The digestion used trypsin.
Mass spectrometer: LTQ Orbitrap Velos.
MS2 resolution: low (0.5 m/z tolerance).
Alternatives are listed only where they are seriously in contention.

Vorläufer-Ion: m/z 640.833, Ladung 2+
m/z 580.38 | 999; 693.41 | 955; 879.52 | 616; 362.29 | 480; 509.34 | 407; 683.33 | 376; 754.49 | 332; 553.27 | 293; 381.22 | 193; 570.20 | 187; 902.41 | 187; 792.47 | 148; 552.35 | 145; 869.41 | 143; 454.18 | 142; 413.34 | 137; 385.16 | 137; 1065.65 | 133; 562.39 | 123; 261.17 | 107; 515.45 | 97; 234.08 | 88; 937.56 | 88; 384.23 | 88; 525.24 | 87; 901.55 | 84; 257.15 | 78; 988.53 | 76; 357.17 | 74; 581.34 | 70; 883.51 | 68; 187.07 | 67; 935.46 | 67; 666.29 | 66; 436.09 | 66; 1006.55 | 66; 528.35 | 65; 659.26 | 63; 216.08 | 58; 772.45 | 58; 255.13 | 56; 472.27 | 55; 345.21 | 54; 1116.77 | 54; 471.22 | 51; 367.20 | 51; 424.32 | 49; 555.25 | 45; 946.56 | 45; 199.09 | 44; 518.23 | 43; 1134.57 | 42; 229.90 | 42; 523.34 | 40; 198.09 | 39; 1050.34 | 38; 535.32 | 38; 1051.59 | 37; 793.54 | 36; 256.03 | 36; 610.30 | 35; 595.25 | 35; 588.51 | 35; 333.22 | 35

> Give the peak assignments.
{"362.29": "y3", "509.34": "y4", "580.38": "y5", "693.41": "y6", "792.47": "y7", "879.52": "y8", "1065.65": "y10", "216.08": "b2", "772.45": "b8", "1006.55": "b10", "1134.57": "b11", "257.15": "y2-H2O", "345.21": "y3-NH3", "562.39": "y5-H2O", "198.09": "b2-H2O", "199.09": "b2-NH3", "255.13": "b3-H2O", "384.23": "b4-H2O", "385.16": "b4-NH3", "471.22": "b5-H2O", "472.27": "b5-NH3", "683.33": "b7-H2O", "754.49": "b8-H2O", "901.55": "b9-H2O", "902.41": "b9-NH3", "988.53": "b10-H2O", "581.34": "y5 isotope", "793.54": "y7 isotope"}

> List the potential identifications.
QSGESVIAFSQK
Posterior probability: 99%

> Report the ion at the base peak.
m/z 580.38: y5, the last 5 residues (AFSQK), charge 1+.